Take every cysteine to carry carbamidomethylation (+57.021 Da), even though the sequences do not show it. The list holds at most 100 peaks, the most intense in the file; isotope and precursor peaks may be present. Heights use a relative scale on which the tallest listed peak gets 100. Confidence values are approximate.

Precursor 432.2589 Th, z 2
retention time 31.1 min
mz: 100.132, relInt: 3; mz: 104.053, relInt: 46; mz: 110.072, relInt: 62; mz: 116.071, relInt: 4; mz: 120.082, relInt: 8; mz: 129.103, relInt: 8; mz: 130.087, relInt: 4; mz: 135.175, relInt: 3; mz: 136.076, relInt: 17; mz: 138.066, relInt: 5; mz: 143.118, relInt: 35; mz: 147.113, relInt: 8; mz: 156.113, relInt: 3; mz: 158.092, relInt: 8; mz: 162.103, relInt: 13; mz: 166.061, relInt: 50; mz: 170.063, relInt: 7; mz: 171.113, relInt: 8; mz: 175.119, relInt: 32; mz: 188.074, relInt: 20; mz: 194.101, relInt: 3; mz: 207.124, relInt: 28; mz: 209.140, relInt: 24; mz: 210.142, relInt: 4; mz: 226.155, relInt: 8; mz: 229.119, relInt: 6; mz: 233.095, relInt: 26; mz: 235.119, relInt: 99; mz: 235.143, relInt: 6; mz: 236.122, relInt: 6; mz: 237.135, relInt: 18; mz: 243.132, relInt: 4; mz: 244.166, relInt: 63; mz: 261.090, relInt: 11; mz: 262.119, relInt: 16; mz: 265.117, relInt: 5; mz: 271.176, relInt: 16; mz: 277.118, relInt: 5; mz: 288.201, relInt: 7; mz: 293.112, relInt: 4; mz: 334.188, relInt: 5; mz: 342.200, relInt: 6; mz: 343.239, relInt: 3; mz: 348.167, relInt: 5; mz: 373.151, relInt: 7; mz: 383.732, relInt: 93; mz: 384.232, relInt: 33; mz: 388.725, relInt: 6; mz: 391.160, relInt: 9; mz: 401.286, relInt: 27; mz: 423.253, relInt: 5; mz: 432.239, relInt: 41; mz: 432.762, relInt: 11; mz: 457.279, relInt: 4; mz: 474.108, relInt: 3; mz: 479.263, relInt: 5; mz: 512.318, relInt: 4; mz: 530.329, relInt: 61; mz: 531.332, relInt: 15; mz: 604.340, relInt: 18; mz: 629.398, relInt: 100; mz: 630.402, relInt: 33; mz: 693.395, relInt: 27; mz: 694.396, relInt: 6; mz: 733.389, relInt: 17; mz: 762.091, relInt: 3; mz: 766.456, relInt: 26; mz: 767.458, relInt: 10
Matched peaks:
175.119 → y1
288.201 → y2
401.286 → y3
530.329 → y4
629.398 → y5
766.456 → y6
383.732 → y6(2+)
235.119 → b2
334.188 → b3
158.092 → y1-NH3
271.176 → y2-NH3
512.318 → y4-H2O
207.124 → a2
423.253 → p-H2O(2+)
209.140 → int HV-CO
229.119 → int VE
237.135 → int HV
243.132 → int EI
342.200 → int VEI
479.263 → int HVEI
110.072 → imm H
210.142 → int HV-CO isotope
236.122 → b2 isotope
384.232 → y6(2+) isotope
531.332 → y4 isotope
630.402 → y5 isotope
767.458 → y6 isotope
Putative IDs:
#1 PHVEIIR, near certain, 99%
Modifications: none | Elemental formula: C39H66N12O10 | Matched intensity: 57% | Bond coverage: 6 of 6 | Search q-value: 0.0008 | Cleavage: one end was not made by the enzyme | Order not fixed by the main ion series: none

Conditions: Digestion enzyme: trypsin. Peptides were fragmented with HCD and the spectra were recorded on Q Exactive HF.